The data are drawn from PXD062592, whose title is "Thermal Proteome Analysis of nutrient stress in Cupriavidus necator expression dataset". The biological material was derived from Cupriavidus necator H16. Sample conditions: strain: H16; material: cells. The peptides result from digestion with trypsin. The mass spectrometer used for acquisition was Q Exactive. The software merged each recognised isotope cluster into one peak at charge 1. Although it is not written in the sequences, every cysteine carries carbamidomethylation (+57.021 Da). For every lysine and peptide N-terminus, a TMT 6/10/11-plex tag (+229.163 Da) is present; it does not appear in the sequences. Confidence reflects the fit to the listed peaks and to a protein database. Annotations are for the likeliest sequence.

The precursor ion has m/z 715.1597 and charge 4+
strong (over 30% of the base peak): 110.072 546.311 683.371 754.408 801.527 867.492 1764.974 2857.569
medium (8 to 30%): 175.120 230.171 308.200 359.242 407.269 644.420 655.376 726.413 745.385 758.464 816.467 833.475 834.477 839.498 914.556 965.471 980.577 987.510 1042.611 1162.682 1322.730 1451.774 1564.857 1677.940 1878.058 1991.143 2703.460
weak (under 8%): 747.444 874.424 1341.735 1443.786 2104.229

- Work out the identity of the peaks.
  y1 175.120; y3 359.242; y9 965.471; y10 1322.730; y11 1451.774; y12 1564.857; y13 1677.940; y14 1764.974; y15 1878.058; y16 1991.143; y17 2104.229; b3 546.311; b4 683.371; b5 754.408; b6 867.492; b7 980.577; b9-H2O 1162.682; a4 655.376; a5 726.413; a6 839.498; H immonium 110.072; cleaved tag 230.171

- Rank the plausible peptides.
  STQHALLISLIEKPSSGYDLAR [99%]

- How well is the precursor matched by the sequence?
  Referenced to the computed m/z of 715.1601, the error is -0.6 ppm.